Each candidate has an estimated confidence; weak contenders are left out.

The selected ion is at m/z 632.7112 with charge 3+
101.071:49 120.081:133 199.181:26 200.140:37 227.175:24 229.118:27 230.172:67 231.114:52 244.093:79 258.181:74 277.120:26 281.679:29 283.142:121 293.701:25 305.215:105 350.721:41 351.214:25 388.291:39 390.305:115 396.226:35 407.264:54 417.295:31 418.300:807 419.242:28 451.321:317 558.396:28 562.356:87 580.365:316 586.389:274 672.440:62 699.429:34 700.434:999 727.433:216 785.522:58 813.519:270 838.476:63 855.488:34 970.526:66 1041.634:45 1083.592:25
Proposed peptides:
1. [TMTpro]-IPANLLDQFEK[TMTpro], 50%
2. [TMTpro]-LPANLLDQFEK[TMTpro], 50%
Explained peaks, assuming the first:
mz,ion
101.071,immonium Q
120.081,immonium F
199.181,int. LL-28
227.175,int. LL
229.118,int. LD
244.093,int. DQ
277.120,int. FE
281.679,y2-18^2
283.142,int. PAN
305.215,cleaved tag
390.305,a1
396.226,int. PANL
418.300,b1
419.242,y4-18^2
451.321,y1
558.396,a3
562.356,y2-18
580.365,y2
586.389,b3
672.440,a4
700.434,b4
727.433,y3
785.522,a5
813.519,b5
855.488,y4
970.526,y5
1041.634,b7

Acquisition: Sample: Mus musculus. Conditions of this sample: material: medial prefrontal cortex. Enzyme used for proteolysis: trypsin. Data acquired on Orbitrap Fusion Lumos.